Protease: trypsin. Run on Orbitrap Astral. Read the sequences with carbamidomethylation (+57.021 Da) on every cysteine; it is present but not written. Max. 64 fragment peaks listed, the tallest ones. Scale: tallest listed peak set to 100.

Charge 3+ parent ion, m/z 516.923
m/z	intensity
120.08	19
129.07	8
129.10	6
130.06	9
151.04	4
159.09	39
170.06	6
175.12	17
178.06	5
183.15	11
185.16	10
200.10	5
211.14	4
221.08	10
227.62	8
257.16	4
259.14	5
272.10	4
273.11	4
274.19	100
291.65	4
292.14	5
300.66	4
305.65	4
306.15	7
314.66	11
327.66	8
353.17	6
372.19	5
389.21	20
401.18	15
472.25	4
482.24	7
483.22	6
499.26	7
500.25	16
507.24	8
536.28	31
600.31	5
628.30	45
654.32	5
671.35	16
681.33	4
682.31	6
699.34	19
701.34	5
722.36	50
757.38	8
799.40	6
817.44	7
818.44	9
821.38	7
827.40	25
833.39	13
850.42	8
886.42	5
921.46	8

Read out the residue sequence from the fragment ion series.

The precursor appears at m/z 516.923 with charge 3+; its neutral mass is 1547.747 Da.

y ladder from the C-terminus, baseline water + proton = 19.018:
y1 175.12: +156.10 = R
y2 274.19: +99.07 = V
y3 389.21: +115.02 = D
y4 536.28: +147.07 = F
y5 722.36: +186.08 = W
y6 850.42: +128.06 = Q
y7 921.46: +71.04 = A
The whole peptide (MH+) lies 627.29 above the last y ion, matching an open gap

Reading the b ions from the N-terminus, with a proton (1.007) as the start:
b ion 401.18: +400.17 = an open gap
b ion 500.25: +99.07 = V
b ion 628.30: +128.05 = Q
b ion 699.34: +71.04 = A
b ion 827.40: +128.06 = Q

Reading, N- to C-terminus: [gap 400.17]VQAQWFDVR (unresolved stretches are given as masses).

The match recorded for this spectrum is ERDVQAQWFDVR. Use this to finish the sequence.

ERD weighs 400.171, for the gap of 400.17.
Whole peptide: calculated 1547.748 Da, measured 1547.747.

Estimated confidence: 99%
Matched peaks: 120.08 is immonium F, 159.09 is immonium W, 175.12 is y_1, 200.10 is internal QA, 257.16 is y_2-NH3, 274.19 is y_2, 305.65 is b_5-H2O++, 314.66 is b_5++, 353.17 is y_5-NH3++, 372.19 is y_3-NH3, 389.21 is y_3, 401.18 is b_3, 472.25 is a_4, 482.24 is b_4-H2O, 483.22 is b_4-NH3, 499.26 is internal RDVQ, 500.25 is b_4, 507.24 is b_8++, 536.28 is y_4, 600.31 is a_5, 628.30 is b_5, 671.35 is a_6, 681.33 is b_6-H2O, 682.31 is b_6-NH3, 699.34 is b_6, 722.36 is y_5, 799.40 is a_7, 827.40 is b_7, 833.39 is y_6-NH3, 850.42 is y_6, 921.46 is y_7